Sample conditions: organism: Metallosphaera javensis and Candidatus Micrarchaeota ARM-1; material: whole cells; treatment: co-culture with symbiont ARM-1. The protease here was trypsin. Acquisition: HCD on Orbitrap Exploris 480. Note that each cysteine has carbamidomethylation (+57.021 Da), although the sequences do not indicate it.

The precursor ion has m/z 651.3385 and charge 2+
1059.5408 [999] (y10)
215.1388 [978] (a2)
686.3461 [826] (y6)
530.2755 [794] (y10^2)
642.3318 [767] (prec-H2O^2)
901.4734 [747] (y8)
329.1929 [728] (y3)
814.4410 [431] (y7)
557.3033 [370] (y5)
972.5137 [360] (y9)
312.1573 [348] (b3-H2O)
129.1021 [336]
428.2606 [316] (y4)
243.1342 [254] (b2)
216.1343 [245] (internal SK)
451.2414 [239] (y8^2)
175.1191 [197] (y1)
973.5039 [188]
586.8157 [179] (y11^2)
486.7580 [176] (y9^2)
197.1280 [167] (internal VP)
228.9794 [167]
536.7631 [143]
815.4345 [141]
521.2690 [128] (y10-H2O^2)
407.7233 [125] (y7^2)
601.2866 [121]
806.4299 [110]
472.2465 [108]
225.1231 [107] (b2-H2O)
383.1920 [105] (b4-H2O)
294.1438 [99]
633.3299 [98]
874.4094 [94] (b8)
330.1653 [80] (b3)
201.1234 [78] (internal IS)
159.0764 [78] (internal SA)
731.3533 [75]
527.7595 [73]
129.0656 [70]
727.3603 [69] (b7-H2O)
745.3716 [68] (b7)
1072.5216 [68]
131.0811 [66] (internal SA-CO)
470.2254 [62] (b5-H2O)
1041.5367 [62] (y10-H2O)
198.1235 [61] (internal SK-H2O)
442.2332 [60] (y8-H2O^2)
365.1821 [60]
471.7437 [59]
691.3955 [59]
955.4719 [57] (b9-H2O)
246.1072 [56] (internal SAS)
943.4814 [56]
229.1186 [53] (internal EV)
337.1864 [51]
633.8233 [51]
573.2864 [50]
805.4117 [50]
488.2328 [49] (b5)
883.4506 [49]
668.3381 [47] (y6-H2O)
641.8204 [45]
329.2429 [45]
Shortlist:
- EISASKEEVPGR, firm, 99%
PTMs: none
Neutral mass: 1300.662 Da
Residues the ladder does not order: P10-G11